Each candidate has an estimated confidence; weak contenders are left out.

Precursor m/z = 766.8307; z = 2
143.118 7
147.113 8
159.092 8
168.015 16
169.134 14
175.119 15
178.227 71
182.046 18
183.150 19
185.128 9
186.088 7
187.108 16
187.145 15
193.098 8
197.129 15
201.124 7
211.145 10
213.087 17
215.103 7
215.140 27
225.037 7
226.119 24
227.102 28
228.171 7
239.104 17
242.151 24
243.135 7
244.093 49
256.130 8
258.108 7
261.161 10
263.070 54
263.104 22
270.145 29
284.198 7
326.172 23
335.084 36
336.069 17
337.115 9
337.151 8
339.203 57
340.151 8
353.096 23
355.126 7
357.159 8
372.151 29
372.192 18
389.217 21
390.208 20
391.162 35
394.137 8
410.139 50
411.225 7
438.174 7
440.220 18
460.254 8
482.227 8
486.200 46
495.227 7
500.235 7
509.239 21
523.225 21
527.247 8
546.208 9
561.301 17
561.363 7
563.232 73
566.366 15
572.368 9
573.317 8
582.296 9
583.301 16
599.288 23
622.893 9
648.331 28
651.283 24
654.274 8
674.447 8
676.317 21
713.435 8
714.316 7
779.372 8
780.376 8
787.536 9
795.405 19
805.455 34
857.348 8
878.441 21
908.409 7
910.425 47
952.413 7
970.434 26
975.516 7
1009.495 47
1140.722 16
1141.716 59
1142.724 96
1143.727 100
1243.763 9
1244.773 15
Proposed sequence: DQQPQMELPLQGC(+45.99), fairly confident, 90%
Formula: C62H101N17O22S3
Monoisotopic mass: 1531.6469 Da
Error: -0.0 ppm
Backbone bonds with an ion: 7 of 12
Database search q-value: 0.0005
Protein match: Actin filament-associated protein 1 (Afap1, Q80YS6)
Protein positions: 188-200
Neutral mass: 1531.647 Da
Order not shown by the fragments: D1-Q2, P4-E7, P9-L10
Peak annotations: 168.015 -> y1, 225.037 -> y2, 353.096 -> y3, 563.232 -> y5, 676.317 -> y6, 244.093 -> b2, 372.151 -> b3, 857.348 -> b7, 970.434 -> b8, 335.084 -> y3-H2O, 336.069 -> y3-NH3, 546.208 -> y5-NH3, 355.126 -> b3-NH3, 952.413 -> b8-H2O

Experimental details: In terms of species, the sample is from Mus musculus. Sample details: strain: TSGFP trophoblast stem cell line; material: trophoblast stem cells; genotype: Tbl1x-3xFlag overexpression; treatment: PD0325901; dose: 3 µM; extract: anti-FLAG co-immunoprecipitation of nuclear extract, on-bead digest; method: Orbitrap Fusion Lumos. Proteolysis: trypsin. Fragmented by HCD.